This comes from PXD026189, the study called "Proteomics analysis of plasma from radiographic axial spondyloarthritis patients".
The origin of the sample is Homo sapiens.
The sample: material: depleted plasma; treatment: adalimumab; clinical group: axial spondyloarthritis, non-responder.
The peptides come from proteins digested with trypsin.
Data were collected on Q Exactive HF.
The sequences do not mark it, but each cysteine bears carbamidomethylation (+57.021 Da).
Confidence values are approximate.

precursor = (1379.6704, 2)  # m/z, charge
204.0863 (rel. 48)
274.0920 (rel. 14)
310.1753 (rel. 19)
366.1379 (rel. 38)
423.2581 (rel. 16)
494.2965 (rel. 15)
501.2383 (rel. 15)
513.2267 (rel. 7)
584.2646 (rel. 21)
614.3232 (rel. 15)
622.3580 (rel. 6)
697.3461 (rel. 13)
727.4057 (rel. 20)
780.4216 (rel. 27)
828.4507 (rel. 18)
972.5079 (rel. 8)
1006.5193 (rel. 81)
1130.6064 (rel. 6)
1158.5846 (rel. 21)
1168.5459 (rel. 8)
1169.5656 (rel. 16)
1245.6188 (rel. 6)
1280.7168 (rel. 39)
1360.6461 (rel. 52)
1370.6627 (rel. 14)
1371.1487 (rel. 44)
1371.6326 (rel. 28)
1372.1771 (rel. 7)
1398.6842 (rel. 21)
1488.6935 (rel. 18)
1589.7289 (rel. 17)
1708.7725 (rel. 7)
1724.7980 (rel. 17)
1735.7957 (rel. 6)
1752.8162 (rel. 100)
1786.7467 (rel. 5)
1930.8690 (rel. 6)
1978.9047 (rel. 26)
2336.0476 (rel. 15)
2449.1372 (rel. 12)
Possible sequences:
  RNTEILTGSWSDQTYPEGTQAIYK 0.99
Formula: C121H184N32O42 | Monoisotopic mass: 2757.3246 Da | Precursor error: +0.6 ppm | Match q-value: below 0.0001 | Protein: Complement factor H (CFH, P08603) | Residues: 28-51 | Taxon: Homo sapiens
Peak labels:
310.1753 → y2
423.2581 → y3
494.2965 → y4
501.2383 → b4
513.2267 → internal PEGTQ
584.2646 → internal PEGTQA
614.3232 → b5
622.3580 → y5
727.4057 → b6
780.4216 → y7
828.4507 → b7
972.5079 → b9
1006.5193 → y9
1158.5846 → b10
1168.5459 → b21 2+
1169.5656 → y10
1245.6188 → b11
1360.6461 → b12
1370.6627 → prec-H2O 2+
1371.1487 → prec-NH3 2+
1398.6842 → y12
1488.6935 → b13
1589.7289 → b14
1735.7957 → b15-NH3
1752.8162 → b15
1930.8690 → y17
1978.9047 → b17
2336.0476 → b21
2449.1372 → b22